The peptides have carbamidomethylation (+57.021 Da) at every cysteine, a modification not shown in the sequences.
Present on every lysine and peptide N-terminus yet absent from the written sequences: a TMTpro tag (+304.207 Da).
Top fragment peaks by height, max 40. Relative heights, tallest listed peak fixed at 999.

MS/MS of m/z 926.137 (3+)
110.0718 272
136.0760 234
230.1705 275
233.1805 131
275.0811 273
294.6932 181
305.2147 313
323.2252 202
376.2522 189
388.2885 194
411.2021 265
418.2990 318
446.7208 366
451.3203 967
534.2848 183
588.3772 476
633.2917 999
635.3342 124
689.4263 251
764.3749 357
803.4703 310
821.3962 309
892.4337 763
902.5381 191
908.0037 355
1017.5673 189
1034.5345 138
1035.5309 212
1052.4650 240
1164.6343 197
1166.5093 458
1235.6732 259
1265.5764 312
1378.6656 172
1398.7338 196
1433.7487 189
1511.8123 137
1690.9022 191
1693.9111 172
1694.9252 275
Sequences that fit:
* NDTEGACNVLYAFDVNTHK, near certain, 99%
PTMs: only the fixed ones; Formula: C108[13C]14H188N28[15N]4O39S; Monoisotopic mass: 2775.3783 Da; Matched intensity: 62%; Bonds covered: 17 of 18; From protein: Kelch domain-containing protein 3 (KLHDC3, Q9BQ90); Taxon: Homo sapiens; Measured neutral mass: 2775.389 Da; Order taken from the database: N1-D2
Assignments:
110.0718 272 imm. H
136.0760 234 imm. Y
230.1705 275 ?
233.1805 131 ?
275.0811 273 internal-CN
294.6932 181 y2 2+
305.2147 313 whole tag
323.2252 202 ?
376.2522 189 ?
388.2885 194 ?
411.2021 265 ?
418.2990 318 ?
446.7208 366 ?
451.3203 967 y1
534.2848 183 b2
588.3772 476 y2
633.2917 999 ?
635.3342 124 b3
689.4263 251 y3
764.3749 357 b4
803.4703 310 y4
821.3962 309 b5
892.4337 763 b6
902.5381 191 y5
908.0037 355 ?
1017.5673 189 y6
1034.5345 138 ?
1035.5309 212 ?
1052.4650 240 b7
1164.6343 197 y7
1166.5093 458 b8
1235.6732 259 y8
1265.5764 312 b9
1378.6656 172 b10
1398.7338 196 y9
1433.7487 189 ?
1511.8123 137 y10
1690.9022 191 ?
1693.9111 172 ?
1694.9252 275 ?

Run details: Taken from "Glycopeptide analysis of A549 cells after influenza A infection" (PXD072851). The sample: organism: Homo sapiens; influenza A virus; strain: A549; material: cells; fraction: F13. The digestion used trypsin. Fragmentation was carried out by HCD.